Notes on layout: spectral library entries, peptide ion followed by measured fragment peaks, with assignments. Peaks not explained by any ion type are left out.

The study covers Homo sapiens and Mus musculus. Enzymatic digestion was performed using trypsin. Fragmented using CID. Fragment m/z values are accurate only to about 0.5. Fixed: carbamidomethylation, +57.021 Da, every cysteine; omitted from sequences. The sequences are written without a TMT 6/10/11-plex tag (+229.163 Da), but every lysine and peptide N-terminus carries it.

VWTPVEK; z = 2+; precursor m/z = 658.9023
(301.2,198) = a1
(329.2,384) = b1
(376.2,236) = y1
(505.3,133) = y2
(515.3,430) = b2
(588.3,54) = a3
(598.3,19) = b3-H2O
(616.3,580) = b3
(617.1,46) = b3 M+1
(650.0,279) = parent-H2O++
(701.4,999) = y4
(702.4,65) = y4 M+1
(802.5,301) = y5
(812.5,69) = b5
(941.5,149) = b6
(942.5,22) = b6 M+1
(988.6,802) = y6
How sure: 0.95